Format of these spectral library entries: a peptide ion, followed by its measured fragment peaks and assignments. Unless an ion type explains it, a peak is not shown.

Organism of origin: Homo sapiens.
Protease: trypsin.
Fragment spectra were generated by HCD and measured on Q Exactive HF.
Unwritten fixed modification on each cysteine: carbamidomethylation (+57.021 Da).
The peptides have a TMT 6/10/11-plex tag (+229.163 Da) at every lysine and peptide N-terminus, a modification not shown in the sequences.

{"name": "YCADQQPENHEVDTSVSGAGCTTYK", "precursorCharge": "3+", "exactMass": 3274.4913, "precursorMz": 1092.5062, "mass_to_charge": [995.445, 739.328, 110.072, 230.170, 867.387, 376.275, 539.339, 1335.583, 958.487, 1173.578, 801.847, 553.265, 967.449, 624.302, 393.233, 341.145, 801.346, 1086.546, 640.386, 1221.540, 267.109, 252.109, 607.247, 227.103, 792.833, 741.435, 224.114, 1029.524, 481.204, 908.899, 381.151, 596.306, 365.238, 249.098, 478.204, 839.392, 1359.676, 908.393, 239.114, 736.825, 347.099, 199.108, 1460.725], "int": [100.0, 88.5, 66.6, 59.8, 42.1, 35.5, 24.2, 23.3, 23.0, 22.5, 21.8, 21.8, 20.4, 19.1, 18.7, 16.9, 16.8, 16.8, 16.5, 14.1, 14.1, 13.8, 12.4, 12.1, 11.8, 11.3, 11.3, 9.5, 8.8, 8.6, 8.0, 7.3, 7.2, 7.2, 7.1, 7.0, 6.5, 6.3, 6.3, 6.3, 6.2, 6.1, 5.6], "label": ["b6", "b4", "H immonium", "whole tag", "b5", "y1", "y2", "b9", "y6", "y9", "b11++ isotope", "b2", "a6", "b3", "b1", "int. PEN", "b11++", "y8", "y3", "b8", "int. HE", "int. NH", "int. PENHE", "int. PE", "b11-NH3++", "y4", "int. NH-CO", "y7", "int. HEVD", "b13++ isotope", "int. ENH", "a3", "a1", "int. HE-H2O", "int. PENH", "a5", "y11", "b13++", "int. HE-CO", "b10++", "int. CAD", "int. PE-CO", "y12"]}
How sure: 0.99

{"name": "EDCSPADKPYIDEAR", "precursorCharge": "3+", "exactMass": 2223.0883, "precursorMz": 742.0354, "mass_to_charge": [230.170, 246.156, 175.119, 375.198, 474.239, 1004.419, 610.845, 863.425, 721.302, 158.092, 359.212, 634.270, 681.341, 693.307, 331.217, 261.123, 233.128, 606.276, 925.456, 229.129, 136.076, 733.406, 112.087, 889.394, 871.373, 811.400, 489.234, 490.224], "int": [100.0, 60.4, 59.1, 44.1, 43.3, 42.1, 33.2, 30.5, 24.6, 19.7, 17.0, 16.3, 15.5, 15.3, 11.7, 11.2, 10.3, 10.1, 10.0, 9.7, 9.6, 9.6, 7.6, 7.3, 7.2, 6.9, 6.8, 5.7], "label": ["whole tag", "y2", "y1", "y3", "b2", "b7", "y8++", "y7", "b4", "y1-NH3", "b1", "b3", "b8++", "a4", "a1", "int. PY", "int. PY-CO", "a3", "b12++", "y2-NH3", "Y immonium", "int. DKPY", "R-NH3 immonium", "b6", "b6-H2O", "b10++", "int. PYID", "y4"]}
How sure: 0.99

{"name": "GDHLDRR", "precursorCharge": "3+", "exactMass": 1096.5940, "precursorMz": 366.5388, "mass_to_charge": [110.072, 402.219, 175.119, 166.114, 314.193, 230.170, 539.278, 112.087, 348.698, 429.220, 542.305, 158.092, 287.192, 511.282, 331.220, 270.142, 251.150, 157.108, 261.137, 521.267, 280.169, 340.185, 313.209, 259.197, 339.693, 253.093, 767.389, 385.219, 541.319], "int": [100.0, 89.4, 73.9, 21.6, 21.3, 17.7, 17.1, 16.4, 13.9, 13.1, 11.0, 10.8, 10.1, 9.5, 7.7, 6.6, 6.5, 6.3, 5.5, 5.4, 4.9, 4.1, 3.9, 3.4, 3.4, 3.2, 3.1, 2.9, 2.5], "label": ["H immonium", "b2", "y1", "y2++", "y2-NH3", "whole tag", "b3", "R-NH3 immonium", "y5++", "y3-NH3", "y4-NH3", "y1-NH3", "b1", "a3", "y2", "b3++", "int. HL", "y1-H2O", "b3-H2O++", "b3-H2O", "y4++", "y5-NH3++", "y2-H2O", "a1", "y5-H2O++", "int. DH", "b5", "int. LDR", "y4-H2O"]}
How sure: 0.99

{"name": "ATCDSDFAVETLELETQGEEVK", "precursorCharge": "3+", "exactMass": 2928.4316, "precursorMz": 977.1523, "mass_to_charge": [879.371, 1097.476, 376.276, 120.081, 230.170, 790.451, 1026.439, 475.344, 1019.558, 1196.545, 213.087, 677.313, 604.388, 215.139, 187.144, 243.134, 229.119, 1148.599, 1325.588, 1261.685, 1408.623, 918.510, 733.430, 901.482, 764.346, 1069.483, 241.082, 344.182, 326.171, 230.114, 998.449, 197.128, 187.071, 231.097, 300.155, 402.255, 169.061, 301.207, 259.093], "int": [100.0, 88.6, 75.1, 69.1, 46.0, 40.1, 36.0, 30.1, 23.1, 20.2, 18.8, 16.6, 16.1, 15.5, 14.7, 13.5, 12.8, 11.7, 11.7, 10.7, 9.3, 9.3, 7.8, 6.8, 6.7, 6.3, 5.8, 5.7, 5.6, 5.6, 5.3, 5.1, 5.1, 5.0, 4.9, 4.2, 4.0, 3.9, 3.7], "label": ["b6", "b8", "y1", "F immonium", "whole tag", "y5", "b7", "y2", "y7", "b9", "int. ET-H2O", "b4", "y3", "int. TL", "int. TL-CO", "int. LE", "int. VE", "y8", "b10", "y9", "b11-H2O", "y6", "y4", "y6-NH3", "b5", "a8", "int. EE-H2O", "int. ETL", "int. ETL-H2O", "int. TQ", "a7", "int. TL-H2O", "int. GE", "int. ET", "int. AVE", "b2", "int. GE-H2O", "b1", "int. EE"]}
How sure: 0.99